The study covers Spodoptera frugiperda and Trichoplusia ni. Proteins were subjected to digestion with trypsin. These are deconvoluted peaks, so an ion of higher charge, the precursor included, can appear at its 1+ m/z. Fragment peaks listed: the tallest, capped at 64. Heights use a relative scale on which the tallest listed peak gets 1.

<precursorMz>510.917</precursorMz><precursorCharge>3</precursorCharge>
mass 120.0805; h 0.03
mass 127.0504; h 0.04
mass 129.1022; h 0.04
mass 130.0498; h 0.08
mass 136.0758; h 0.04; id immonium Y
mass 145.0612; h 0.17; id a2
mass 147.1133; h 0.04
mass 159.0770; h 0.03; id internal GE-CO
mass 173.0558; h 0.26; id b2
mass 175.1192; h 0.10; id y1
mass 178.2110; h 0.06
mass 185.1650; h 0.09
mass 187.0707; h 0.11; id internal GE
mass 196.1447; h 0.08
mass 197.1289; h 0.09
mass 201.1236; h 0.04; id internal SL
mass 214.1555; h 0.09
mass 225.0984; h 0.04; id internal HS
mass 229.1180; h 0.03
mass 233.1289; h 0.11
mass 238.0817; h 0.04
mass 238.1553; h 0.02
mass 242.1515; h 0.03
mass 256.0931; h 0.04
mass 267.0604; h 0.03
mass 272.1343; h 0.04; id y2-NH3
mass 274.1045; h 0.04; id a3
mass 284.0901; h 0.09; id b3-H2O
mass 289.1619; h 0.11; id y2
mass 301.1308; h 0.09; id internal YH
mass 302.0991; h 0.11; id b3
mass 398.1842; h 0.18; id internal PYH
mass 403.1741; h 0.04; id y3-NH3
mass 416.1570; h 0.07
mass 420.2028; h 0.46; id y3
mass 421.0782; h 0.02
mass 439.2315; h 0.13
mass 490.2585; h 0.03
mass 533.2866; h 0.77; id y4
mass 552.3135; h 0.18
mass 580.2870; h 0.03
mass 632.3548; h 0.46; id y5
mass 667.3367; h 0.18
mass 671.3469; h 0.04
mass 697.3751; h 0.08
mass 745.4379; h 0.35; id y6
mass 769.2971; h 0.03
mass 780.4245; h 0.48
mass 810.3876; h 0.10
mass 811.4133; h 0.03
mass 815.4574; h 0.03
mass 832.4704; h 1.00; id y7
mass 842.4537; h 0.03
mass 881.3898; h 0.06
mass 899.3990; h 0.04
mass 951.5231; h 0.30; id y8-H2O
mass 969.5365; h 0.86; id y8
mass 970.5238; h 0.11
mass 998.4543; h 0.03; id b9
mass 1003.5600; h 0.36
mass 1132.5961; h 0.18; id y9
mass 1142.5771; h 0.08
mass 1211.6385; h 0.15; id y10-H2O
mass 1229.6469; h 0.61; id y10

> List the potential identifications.
N[Deamidated]GEPYHSLVIMNR
Confidence: high

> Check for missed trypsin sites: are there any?
No missed sites.